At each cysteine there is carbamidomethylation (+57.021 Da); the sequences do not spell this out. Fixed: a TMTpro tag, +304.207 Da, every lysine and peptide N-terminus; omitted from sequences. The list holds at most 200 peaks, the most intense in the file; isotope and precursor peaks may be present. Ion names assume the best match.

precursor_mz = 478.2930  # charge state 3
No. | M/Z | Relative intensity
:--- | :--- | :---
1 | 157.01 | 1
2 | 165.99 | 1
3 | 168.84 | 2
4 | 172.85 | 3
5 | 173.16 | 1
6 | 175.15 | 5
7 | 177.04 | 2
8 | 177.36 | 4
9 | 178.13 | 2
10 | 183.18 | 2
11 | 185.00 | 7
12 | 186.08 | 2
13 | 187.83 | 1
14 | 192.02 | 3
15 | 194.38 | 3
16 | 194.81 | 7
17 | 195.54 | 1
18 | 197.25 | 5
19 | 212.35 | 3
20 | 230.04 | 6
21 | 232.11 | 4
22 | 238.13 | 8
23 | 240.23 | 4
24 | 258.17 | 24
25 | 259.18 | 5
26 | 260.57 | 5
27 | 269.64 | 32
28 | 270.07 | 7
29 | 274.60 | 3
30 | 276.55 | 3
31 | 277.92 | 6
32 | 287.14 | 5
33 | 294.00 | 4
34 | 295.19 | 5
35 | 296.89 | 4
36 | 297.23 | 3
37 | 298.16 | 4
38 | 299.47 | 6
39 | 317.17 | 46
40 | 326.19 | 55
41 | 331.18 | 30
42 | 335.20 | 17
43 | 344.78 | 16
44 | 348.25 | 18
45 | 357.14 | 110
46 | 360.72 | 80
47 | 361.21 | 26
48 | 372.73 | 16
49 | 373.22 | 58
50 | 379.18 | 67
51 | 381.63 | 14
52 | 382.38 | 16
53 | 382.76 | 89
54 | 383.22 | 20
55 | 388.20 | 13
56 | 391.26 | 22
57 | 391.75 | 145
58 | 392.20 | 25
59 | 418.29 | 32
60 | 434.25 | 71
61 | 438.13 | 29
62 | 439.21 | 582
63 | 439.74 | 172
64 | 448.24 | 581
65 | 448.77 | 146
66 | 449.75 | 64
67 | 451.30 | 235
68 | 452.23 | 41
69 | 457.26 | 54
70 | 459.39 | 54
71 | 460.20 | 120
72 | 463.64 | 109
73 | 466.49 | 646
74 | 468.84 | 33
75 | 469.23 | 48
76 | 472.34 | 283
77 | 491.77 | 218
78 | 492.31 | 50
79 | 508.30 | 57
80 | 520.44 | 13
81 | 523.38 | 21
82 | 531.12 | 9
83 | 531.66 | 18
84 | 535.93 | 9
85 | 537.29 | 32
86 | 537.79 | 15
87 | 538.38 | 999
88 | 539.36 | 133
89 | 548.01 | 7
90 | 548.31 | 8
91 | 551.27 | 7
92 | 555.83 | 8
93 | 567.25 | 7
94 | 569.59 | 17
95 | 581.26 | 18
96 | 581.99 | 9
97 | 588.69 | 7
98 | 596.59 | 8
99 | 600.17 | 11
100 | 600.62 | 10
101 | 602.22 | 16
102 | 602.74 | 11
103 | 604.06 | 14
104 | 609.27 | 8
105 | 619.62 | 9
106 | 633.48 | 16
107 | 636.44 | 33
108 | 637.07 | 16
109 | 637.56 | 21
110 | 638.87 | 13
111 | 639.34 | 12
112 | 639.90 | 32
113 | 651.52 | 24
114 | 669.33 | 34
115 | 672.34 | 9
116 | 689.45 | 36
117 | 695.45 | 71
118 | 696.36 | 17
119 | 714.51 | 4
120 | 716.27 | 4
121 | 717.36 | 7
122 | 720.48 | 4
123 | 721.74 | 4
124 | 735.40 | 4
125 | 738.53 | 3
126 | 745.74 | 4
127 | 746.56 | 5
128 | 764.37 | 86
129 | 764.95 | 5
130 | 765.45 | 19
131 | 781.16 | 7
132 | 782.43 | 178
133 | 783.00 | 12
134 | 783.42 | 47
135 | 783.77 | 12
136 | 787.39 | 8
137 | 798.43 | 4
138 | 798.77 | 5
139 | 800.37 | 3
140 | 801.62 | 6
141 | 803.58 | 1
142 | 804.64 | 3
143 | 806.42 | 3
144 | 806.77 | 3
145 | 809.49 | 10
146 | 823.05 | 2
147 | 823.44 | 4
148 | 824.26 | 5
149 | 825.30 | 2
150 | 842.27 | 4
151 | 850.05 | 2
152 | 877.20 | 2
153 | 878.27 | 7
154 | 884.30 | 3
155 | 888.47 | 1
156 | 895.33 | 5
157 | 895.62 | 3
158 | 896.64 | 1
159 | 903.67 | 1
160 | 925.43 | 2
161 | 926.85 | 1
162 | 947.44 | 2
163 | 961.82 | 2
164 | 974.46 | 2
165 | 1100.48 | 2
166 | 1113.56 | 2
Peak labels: y1 (451.30); y2 (538.38); y2^2+ (269.64); y3 (651.52); y3^2+ (326.19); y6^2+ (508.30); b1 (418.29); b3 (695.45); b4 (782.43); b4^2+ (391.75); b5^2+ (448.24); b6^2+ (491.77); y1-NH3 (434.25); y4-H2O^2+ (360.72); b4-H2O (764.37); b4-H2O^2+ (382.76); b5-H2O^2+ (439.21); parent-H2O^3+ (472.34); y1 M+1 (452.23); y2 M+1 (539.36); b3 M+1 (696.36)
ID: LYNSLSK - almost certain
Chemical formula: C53[13C]14H111N11[15N]4O18; Calculated monoisotopic mass: 1431.8583 Da; Precursor mass error: -0.8 ppm; Matched intensity: 58%; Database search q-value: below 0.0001; Source protein: 3-hydroxybutyryl-CoA dehydrogenase, 3-hydroxyacyl-CoA dehydrogenase (KY5_1386, A0A291Q4K8); Residues: 47-53; Measured neutral mass: 1431.857 Da; Residues the ladder does not order: Y2-N3

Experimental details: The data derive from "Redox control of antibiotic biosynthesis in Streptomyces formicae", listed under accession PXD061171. Species of origin: Streptomyces formicae. Sample details: material: whole-cell biomass; medium: SFM agar; time: 5 days growth. Peptides were generated by digestion with trypsin. Run on Orbitrap Eclipse, fragmented with CID. Low-resolution MS/MS; allow 0.5 m/z on fragment masses.